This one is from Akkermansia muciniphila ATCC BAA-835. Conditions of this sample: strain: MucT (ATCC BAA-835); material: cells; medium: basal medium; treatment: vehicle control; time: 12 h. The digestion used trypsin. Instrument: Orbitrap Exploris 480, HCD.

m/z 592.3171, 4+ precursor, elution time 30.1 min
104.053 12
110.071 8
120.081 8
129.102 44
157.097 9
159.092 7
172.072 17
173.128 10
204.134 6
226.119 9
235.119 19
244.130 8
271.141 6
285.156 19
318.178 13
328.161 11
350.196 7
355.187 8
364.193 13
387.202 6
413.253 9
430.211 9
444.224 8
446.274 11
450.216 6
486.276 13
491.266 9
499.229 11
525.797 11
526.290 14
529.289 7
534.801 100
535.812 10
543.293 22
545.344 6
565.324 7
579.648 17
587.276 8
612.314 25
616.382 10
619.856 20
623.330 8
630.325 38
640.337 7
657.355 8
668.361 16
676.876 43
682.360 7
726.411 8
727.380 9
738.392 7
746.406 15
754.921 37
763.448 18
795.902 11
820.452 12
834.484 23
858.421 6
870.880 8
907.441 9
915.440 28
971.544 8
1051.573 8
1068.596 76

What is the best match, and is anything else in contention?
DKWLSPMGVNGIPHAFAVKNGK (0.99)

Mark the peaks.
y10^2 = 534.801; y10 = 1068.596; y1-18 = 129.102; y13^2 = 676.876; b5 = 630.325; y15^2 = 754.921; b8 = 915.440; b5-18 = 612.314; y8 = 834.484; b4 = 543.293; y12^2 = 619.856; int NGI = 285.156; int PH = 235.119; y7 = 763.448; y17^3 = 579.648; int NG = 172.072; y13-17^2 = 668.361; y10-17^2 = 526.290; y3 = 318.178; b6^2 = 364.193; y9^2 = 486.276; immonium M = 104.053; int GVNG = 328.161; y4 = 446.274; y6 = 616.382; int AVKN = 413.253; int GV = 157.097; b6 = 727.380; b2-18 = 226.119; b3 = 430.211; y9 = 971.544; int PHAFAV = 623.330; y10-17 = 1051.573; b6-18^2 = 355.187; b2 = 244.130; immonium F = 120.081; y14^2 = 726.411; immonium H = 110.071; immonium W = 159.092; y5 = 545.344; int GVN = 271.141; y2 = 204.134; b7 = 858.421; int WLS = 387.202

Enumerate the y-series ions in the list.
y2, y3, y4, y5, y6, y7, y8, y9, y10, y12, y13, y14, y15 and y17.

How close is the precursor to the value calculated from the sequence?
The m/z should be 592.3164 in theory, so the error is +1.2 ppm.

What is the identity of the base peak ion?
The ion at m/z 534.801 is y10^2, corresponding to the last 10 residues (PHAFAVKNGK), charge 2+.

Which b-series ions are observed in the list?
b2, b3, b4, b5, b6, b7 and b8.